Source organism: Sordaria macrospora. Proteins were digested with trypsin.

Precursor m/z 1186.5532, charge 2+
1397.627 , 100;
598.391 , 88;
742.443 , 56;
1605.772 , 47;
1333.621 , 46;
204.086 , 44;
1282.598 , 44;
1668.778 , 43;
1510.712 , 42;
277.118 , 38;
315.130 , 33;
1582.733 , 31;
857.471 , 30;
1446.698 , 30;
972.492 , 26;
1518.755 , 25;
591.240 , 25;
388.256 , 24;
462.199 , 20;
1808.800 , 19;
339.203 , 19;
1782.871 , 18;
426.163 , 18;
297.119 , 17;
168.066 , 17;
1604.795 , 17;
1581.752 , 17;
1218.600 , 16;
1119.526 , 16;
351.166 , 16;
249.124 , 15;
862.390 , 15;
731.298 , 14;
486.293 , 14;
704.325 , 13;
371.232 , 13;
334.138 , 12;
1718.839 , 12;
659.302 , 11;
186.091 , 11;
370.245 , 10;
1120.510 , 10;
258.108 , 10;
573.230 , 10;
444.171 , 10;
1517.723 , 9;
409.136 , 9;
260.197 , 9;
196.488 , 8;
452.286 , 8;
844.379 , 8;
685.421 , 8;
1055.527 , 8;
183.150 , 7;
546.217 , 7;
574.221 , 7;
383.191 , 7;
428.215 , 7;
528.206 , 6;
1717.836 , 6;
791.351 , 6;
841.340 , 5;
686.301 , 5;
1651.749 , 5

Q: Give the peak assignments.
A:
- y2 +LK, 260.197
- y3 +Q, 388.256
- y5 +PI, 598.391
- y6 +S, 685.421
- y7 +G, 742.443
- y8 +D, 857.471
- y9 +D, 972.492
- y10 +M(ox), 1119.526
- y11 +Y, 1282.598
- y12 +D, 1397.627
- y13 +I, 1510.712
- y14 +A, 1581.752
- y15 +S, 1668.778
- b2 +FE, 277.118
- b3 +G, 334.138
- b4 +Q, 462.199
- b5 +E, 591.240
- b6 +L, 704.325
- b7 +S, 791.351
- b8 +A, 862.390
- y3-H2O, 370.245
- y3-NH3, 371.232
- y11-CH4SO, 1218.600
- y12-CH4SO, 1333.621
- y15-NH3, 1651.749
- b5-H2O, 573.230
- b5-NH3, 574.221
- b8-H2O, 844.379
- a2, 249.124
- int QE, 258.108
- int EGQ-H2O, 297.119
- int EGQ, 315.130
- int PIQ, 339.203
- int GQEL, 428.215
- int EGQE, 444.171
- int PIQL, 452.286

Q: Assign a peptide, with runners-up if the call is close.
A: FEGQELSAIDYM(ox)DDGSPIQLK
Est. probability: 0.99

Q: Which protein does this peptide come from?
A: 5-oxoprolinase (SMACR_03136, A0A8S8ZXX1), residues 1018 to 1038.

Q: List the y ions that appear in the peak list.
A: y2, y3, y5, y6, y7, y8, y9, y10, y11, y12, y13, y14 and y15.

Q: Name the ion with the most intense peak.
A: The ion y12 gives the peak at m/z 1397.627; it corresponds to the last 12 residues (DYMDDGSPIQLK), charge 1+.